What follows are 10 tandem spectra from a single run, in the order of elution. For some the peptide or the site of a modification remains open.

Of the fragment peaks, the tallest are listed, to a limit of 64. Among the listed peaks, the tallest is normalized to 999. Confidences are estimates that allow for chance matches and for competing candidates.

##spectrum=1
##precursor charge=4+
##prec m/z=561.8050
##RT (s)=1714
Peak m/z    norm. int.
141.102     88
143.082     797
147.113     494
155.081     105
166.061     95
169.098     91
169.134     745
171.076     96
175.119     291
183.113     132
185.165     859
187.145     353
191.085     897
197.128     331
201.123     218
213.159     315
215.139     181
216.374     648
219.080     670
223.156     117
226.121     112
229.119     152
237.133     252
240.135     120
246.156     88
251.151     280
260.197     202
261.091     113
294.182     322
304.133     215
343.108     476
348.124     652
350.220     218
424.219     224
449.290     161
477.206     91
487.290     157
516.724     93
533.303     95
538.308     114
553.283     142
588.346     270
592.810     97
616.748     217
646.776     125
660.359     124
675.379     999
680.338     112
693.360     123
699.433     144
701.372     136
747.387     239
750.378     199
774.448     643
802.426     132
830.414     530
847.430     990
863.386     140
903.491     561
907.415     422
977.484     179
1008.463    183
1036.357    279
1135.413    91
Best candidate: IVVHLHPAASNKEPGPFQSSK selected as M+1 0.90
Theoretical neutral mass: 2242.1859 Da; Protein: Vacuolar protein-sorting-associated protein 36 (VPS36, A5PK00); Protein positions: 82-102; Taxon: Bos taurus; Residues the ladder does not order: I1-V2, V3-H4, L5-H6, P7-E13, P16-S20
Fragment matches: 147.113 y1 +K, 693.360 y6, 750.378 y7 +G, 847.430 y8 +P, 424.219 y8^2, 213.159 b2 +IV, 449.290 b4 +VH, 699.433 b6 +LH, 350.220 b6^2, 830.414 y8-NH3, 680.338 y13-NH3^2, 185.165 a2, 240.135 int(PAA)

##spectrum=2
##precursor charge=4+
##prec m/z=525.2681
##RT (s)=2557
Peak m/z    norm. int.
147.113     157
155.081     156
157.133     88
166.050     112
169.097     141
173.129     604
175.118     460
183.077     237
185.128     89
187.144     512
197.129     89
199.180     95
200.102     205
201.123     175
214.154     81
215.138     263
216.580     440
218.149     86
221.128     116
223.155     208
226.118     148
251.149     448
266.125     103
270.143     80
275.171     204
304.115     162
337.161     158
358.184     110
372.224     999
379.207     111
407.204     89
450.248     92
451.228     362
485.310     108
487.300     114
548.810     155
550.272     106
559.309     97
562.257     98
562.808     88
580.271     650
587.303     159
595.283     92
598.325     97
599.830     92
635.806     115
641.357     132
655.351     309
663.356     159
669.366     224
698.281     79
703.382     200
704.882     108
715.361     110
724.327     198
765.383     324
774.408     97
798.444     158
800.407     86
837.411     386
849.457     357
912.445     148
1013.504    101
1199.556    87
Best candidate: AQHLHQLAADTFK(+57.02)EFER 0.75 / other 0.25
Fragment matches: 175.118 y1 +R, 451.228 y3 +FE, 226.118 y3^2, 580.271 y4 +E, 765.383 y5 +K(+57.02), 912.445 y6 +F, 1013.504 y7 +T, 1199.556 y9 +AD, 635.806 y10^2 +A, 550.272 y13^3 +HQL, 200.102 b2 +AQ, 337.161 b3 +H, 450.248 b4 +L, 587.303 b5 +H, 715.361 b6 +Q, 358.184 b6^2, 562.257 y4-H2O, 183.077 b2-NH3, 559.309 a5, 379.207 int(QHL)

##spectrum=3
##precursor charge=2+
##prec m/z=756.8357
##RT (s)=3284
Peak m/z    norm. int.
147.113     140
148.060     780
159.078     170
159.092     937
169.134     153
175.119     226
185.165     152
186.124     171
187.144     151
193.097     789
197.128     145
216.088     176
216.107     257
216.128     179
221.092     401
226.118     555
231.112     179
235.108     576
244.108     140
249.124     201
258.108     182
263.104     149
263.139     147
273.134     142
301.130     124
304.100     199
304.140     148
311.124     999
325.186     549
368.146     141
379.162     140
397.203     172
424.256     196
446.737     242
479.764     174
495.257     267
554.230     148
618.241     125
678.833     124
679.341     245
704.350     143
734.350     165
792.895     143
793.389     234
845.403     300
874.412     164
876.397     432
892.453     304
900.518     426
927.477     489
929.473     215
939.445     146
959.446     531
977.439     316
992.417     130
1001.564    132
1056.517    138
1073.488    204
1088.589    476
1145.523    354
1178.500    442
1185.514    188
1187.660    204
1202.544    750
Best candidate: KPFEEDVNWGYE 0.80 / other 0.20
Fragment matches: 148.060 y1 +E, 311.124 y2 +Y, 368.146 y3 +G, 554.230 y4 +W, 845.403 b7, 959.446 b8 +N, 1145.523 b9 +W, 1202.544 b10 +G, 1185.514 b10-NH3, 618.241 int(PFEED), 159.092 imm W

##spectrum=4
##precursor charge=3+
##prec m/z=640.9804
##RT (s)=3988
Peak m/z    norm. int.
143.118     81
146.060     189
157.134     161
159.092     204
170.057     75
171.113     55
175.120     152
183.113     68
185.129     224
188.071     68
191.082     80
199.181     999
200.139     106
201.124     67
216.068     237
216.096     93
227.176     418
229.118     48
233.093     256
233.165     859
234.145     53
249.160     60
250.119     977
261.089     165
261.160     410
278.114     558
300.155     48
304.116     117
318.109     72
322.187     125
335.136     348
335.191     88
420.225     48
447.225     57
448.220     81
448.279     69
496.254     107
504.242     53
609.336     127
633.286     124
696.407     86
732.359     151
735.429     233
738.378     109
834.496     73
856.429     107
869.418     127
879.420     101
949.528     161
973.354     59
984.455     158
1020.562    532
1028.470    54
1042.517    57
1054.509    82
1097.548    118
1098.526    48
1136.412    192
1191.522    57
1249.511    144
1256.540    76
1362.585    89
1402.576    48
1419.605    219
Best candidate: RPTVIEC(+57.02)WFVEDAGGGK 0.85 / other 0.15
Theoretical neutral mass: 1919.9200 Da; Protein: TAP binding protein (TAPBP, A0AAA9SIH1); Protein positions: 21-37; Taxon: Bos taurus; Peptide ends: one end was not made by the enzyme; Residues the ladder does not order: R1-E6, D12-G14, G15-K17
Fragment matches: 261.160 y3 +GGK, 504.242 y6 +DAG, 633.286 y7 +E, 732.359 y8 +V, 879.420 y9 +F, 696.407 b6, 856.429 b7 +C(+57.02), 1042.517 b8 +W, 159.092 imm W

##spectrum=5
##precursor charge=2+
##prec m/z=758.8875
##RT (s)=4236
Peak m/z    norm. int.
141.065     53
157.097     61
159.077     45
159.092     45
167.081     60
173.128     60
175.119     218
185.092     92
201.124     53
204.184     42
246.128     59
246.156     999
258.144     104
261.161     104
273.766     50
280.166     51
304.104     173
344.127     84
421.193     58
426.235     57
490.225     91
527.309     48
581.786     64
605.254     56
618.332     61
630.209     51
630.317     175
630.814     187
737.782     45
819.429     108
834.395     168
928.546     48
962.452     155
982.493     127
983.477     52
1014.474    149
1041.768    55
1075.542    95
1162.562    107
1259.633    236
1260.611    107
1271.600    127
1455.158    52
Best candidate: SGLPSLQTKDEDAR 0.90
Theoretical neutral mass: 1515.7529 Da; Peptide ends: one end was not made by the enzyme; Residues the ladder does not order: S1-L3, T8-K9, E11-D12
Fragment matches: 175.119 y1 +R, 246.156 y2 +A, 490.225 y4 +ED, 605.254 y5 +D, 834.395 y7 +TK, 962.452 y8 +Q, 1075.542 y9 +L, 1162.562 y10 +S, 581.786 y10^2, 1259.633 y11 +P, 630.317 y11^2, 258.144 b3 +SGL, 1271.600 b12, 157.097 int(PS-CO), 167.081 int(PS-H2O), 173.128 int(SL-CO), 185.092 int(PS), 201.124 int(SL), 426.235 int(PSLQ), 630.814 y11^2 isotope

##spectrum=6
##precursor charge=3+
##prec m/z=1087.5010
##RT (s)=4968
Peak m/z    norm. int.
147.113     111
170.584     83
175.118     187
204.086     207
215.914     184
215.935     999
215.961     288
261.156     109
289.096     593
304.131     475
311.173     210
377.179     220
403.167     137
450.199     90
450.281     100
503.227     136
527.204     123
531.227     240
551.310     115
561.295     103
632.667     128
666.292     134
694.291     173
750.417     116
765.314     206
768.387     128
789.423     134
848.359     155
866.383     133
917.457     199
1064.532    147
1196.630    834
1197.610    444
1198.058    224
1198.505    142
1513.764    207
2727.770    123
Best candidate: AGC(+57.02)LEYATPQGEDC(+57.02)GHAFVPAFITTSAFNK selected as M+1 0.85 / other 0.15
Theoretical neutral mass: 3258.4750 Da; Protein: Somatomedin-B and thrombospondin type-1 domain-containing protein (SBSPON, Q32L50); Protein positions: 119-148; Taxon: Bos taurus; Residues the ladder does not order: A1-C3, L4-E5, P9-V19, P20-I23, T24-F28
Fragment matches: 147.113 y1 +K, 261.156 y2 +N, 768.387 y7, 1196.630 y11, 289.096 b3 +AGC(+57.02), 531.227 b5 +LE, 694.291 b6 +Y, 765.314 b7 +A, 866.383 b8 +T, 848.359 b8-H2O, 503.227 a5, 666.292 a6, 403.167 int(C(+57.02)LE)

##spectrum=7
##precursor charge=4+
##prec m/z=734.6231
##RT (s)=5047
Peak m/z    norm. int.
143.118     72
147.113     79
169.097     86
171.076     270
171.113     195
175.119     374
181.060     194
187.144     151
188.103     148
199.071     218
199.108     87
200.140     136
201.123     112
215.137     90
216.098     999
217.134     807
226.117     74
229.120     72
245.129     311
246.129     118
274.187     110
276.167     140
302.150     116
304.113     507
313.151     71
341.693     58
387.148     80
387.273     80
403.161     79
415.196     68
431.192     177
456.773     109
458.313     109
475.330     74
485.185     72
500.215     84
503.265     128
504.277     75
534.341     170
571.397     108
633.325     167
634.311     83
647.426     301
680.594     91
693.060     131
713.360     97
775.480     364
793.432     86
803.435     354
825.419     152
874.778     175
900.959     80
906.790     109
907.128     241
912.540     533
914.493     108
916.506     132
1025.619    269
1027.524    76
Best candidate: TNPFGESGGGTKSETEESILHQLFIVR selected as M+2 0.90
Theoretical neutral mass: 2932.4567 Da; Protein: DCC-interacting protein 13-alpha (APPL1, A5PKI0); Protein positions: 478-504; Taxon: Bos taurus; Residues the ladder does not order: T1-N2, G5-I19
Fragment matches: 175.119 y1 +R, 274.187 y2 +V, 387.273 y3 +I, 534.341 y4 +F, 647.426 y5 +L, 775.480 y6 +Q, 912.540 y7 +H, 456.773 y7^2, 1025.619 y8 +L, 825.419 y23^3, 906.790 y25^3 +PF, 216.098 b2 +TN, 313.151 b3 +P, 199.071 b2-NH3, 500.215 b5-NH3, 188.103 a2, 302.150 int(PFG), 431.192 int(PFGE), 907.128 y25^3 isotope

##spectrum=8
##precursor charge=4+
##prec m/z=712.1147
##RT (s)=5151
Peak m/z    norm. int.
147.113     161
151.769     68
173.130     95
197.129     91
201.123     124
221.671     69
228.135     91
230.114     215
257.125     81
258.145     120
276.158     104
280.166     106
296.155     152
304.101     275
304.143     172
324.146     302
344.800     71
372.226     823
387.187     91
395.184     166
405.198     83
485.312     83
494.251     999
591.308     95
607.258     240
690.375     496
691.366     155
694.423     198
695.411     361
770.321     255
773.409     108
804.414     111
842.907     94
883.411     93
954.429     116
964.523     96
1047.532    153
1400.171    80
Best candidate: HWAVPVTQQLNVDRVFALYSDEEK selected as M+1 0.99
Theoretical neutral mass: 2843.4242 Da; Protein: Nidogen-2 (NID2, A7E306); Protein positions: 724-747; Taxon: Bos taurus; Residues the ladder does not order: H1-W2, T7-Q9, N11-F16, S20-D21
Fragment matches: 147.113 y1 +K, 276.158 y2 +E, 405.198 y3 +E, 607.258 y5 +SD, 770.321 y6 +Y, 883.411 y7 +L, 954.429 y8 +A, 842.907 y14^2, 324.146 b2 +HW, 395.184 b3 +A, 494.251 b4 +V, 591.308 b5 +P, 296.155 b5^2, 690.375 b6 +V, 1047.532 b9 +TQQ, 258.145 y2-H2O, 387.187 y3-H2O, 773.409 b7-H2O, 173.130 int(VT-CO), 197.129 int(VP), 201.123 int(VT), 228.135 int(LN), 230.114 int(TQ), 257.125 int(QQ)

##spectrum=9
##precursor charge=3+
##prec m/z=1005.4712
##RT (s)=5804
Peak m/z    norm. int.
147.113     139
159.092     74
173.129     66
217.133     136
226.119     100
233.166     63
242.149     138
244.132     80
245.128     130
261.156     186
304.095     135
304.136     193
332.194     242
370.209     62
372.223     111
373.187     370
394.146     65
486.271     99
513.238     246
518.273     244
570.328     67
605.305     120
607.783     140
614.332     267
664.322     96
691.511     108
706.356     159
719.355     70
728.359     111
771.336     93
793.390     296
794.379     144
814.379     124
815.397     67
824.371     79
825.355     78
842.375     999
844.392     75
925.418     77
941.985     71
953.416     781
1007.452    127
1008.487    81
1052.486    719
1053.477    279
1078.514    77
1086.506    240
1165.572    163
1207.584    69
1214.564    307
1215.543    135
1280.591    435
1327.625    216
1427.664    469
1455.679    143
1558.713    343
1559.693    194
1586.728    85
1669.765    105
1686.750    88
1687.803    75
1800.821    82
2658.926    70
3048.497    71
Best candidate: SRGPN(+0.98)GNSAPFQLQMFDIVC(+57.02)STSWANK selected as M+1 0.85 / other 0.15
Theoretical neutral mass: 3012.3858 Da; Protein: Collagen alpha-1(XIV) chain (COL14A1, E1BA17); Protein positions: 1412-1438; Taxon: Bos taurus; Residues the ladder does not order: S1-N5, G6-S8, P10-F11
Fragment matches: 147.113 y1 +K, 261.156 y2 +N, 332.194 y3 +A, 518.273 y4 +W, 605.305 y5 +S, 706.356 y6 +T, 793.390 y7 +S, 953.416 y8 +C(+57.02), 1052.486 y9 +V, 1165.572 y10 +I, 1280.591 y11 +D, 1427.664 y12 +F, 1558.713 y13 +M, 1686.750 y14 +Q, 513.238 b5, 771.336 b8 +GNS, 842.375 b9 +A, 1086.506 b11 +PF, 1214.564 b12 +Q, 607.783 b12^2, 1327.625 b13 +L, 664.322 b13^2, 1455.679 b14 +Q, 728.359 b14^2, 1586.728 b15 +M, 244.132 y2-NH3, 1669.765 y14-NH3, 824.371 b9-H2O, 825.355 b9-NH3, 719.355 b14-H2O^2, 814.379 a9, 217.133 int(PF-CO), 242.149 int(QL), 245.128 int(PF), 370.209 int(QLQ), 373.187 int(PFQ), 394.146 int(MFD), 486.271 int(PFQL), 614.332 int(PFQLQ), 159.092 imm W

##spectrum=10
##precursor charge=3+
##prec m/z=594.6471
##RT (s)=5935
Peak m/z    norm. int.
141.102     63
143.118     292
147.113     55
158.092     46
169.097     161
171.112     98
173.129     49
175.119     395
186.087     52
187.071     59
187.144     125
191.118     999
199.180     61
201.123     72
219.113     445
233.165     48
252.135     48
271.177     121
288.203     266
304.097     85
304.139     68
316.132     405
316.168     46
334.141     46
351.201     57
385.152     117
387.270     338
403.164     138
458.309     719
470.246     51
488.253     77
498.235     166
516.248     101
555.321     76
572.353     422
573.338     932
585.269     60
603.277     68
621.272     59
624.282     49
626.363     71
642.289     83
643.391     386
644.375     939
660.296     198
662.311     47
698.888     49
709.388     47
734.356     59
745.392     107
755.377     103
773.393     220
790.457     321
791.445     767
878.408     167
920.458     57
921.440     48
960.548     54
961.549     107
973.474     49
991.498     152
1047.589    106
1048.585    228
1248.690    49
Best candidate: AFPAM(+15.99)SLSGLFAN(+0.98)AVLR 0.70 / AFP(+15.99)AMSLSGLFAN(+0.98)AVLR 0.20
Localization is not certain.
Fragment matches for the leading candidate: 175.119 y1 +R, 288.203 y2 +L, 387.270 y3 +V, 458.309 y4 +A, 573.338 y5 +N(+0.98), 644.375 y6 +A, 791.445 y7 +F, 961.549 y9 +GL, 1048.585 y10 +S, 1248.690 y12 +SL, 219.113 b2 +AF, 316.168 b3 +P, 621.272 b6 +AM(+15.99)S, 734.356 b7 +L, 878.408 b9 +SG, 991.498 b10 +L, 158.092 y1-NH3, 271.177 y2-NH3, 973.474 b10-H2O, 191.118 a2, 141.102 int(PA-CO), 143.118 int(GL-CO), 169.097 int(PA), 171.112 int(GL), 173.129 int(SL-CO), 187.071 int(AN(+0.98)), 201.123 int(SL), 316.132 int(PAM(+15.99)), 334.141 int(FAN(+0.98)), 403.164 int(PAM(+15.99)S), 516.248 int(PAM(+15.99)SL)

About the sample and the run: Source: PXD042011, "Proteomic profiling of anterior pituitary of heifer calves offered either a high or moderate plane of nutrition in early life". The material is from Bos taurus. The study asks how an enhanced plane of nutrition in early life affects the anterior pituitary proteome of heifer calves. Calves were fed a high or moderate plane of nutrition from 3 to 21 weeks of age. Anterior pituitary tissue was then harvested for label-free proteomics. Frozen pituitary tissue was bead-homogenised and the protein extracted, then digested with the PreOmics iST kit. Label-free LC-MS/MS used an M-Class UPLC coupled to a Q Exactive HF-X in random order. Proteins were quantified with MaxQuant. The sample: material: anterior pituitary; time: 21 weeks of age. Protein cleavage by trypsin. Frag. method: HCD.